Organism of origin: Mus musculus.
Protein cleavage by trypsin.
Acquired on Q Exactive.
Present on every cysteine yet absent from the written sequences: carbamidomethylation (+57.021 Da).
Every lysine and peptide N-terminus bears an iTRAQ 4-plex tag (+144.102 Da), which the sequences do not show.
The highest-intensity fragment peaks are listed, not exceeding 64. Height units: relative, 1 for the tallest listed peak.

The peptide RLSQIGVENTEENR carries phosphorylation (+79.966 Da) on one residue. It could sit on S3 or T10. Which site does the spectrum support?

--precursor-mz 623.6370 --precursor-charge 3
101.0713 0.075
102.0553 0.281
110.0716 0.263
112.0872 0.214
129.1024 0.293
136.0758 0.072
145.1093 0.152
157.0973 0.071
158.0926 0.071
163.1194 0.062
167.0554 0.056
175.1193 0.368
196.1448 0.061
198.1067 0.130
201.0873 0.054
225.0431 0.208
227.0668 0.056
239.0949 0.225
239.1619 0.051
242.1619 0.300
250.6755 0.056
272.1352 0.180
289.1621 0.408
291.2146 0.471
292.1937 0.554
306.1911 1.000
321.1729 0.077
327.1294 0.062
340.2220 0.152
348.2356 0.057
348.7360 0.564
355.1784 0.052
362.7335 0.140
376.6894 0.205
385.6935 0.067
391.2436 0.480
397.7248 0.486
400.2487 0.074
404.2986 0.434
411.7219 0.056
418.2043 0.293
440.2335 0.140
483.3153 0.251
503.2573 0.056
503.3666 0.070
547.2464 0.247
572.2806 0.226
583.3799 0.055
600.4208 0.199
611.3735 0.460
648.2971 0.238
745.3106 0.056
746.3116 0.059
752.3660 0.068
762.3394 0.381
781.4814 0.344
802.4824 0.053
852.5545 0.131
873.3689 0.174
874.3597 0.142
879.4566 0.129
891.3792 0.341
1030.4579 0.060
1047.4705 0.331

y6 at 762.3394, y7 at 891.3792 and y9 at 1047.4705 will fit S3 but will not fit T10. Position of the modification: S3. Written out: RLS[Phospho]QIGVENTEENR.

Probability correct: 99%
Labelled peaks:
306.1911  b4-H3PO4(2+)
391.2436  b6-H3PO4(2+)
611.3735  b4-H3PO4
289.1621  y2
762.3394  y6
175.1193  y1
781.4814  b6-H3PO4
891.3792  y7
1047.4705  y9
242.1619  b3-H3PO4(2+)
418.2043  y3
129.1024  int. GV-CO
102.0553  immonium E
483.3153  b3-H3PO4
547.2464  y4
648.2971  y5
112.0872  immonium R-NH3
272.1352  y2-NH3
873.3689  y7-H2O
145.1093  intact tag
874.3597  y7-NH3
440.2335  b6(2+)
362.7335  b5-H3PO4(2+)
879.4566  b6
101.0713  immonium Q
157.0973  int. GV
158.0926  y1-NH3
411.7219  b5(2+)
745.3106  y6-NH3
355.1784  b4(2+)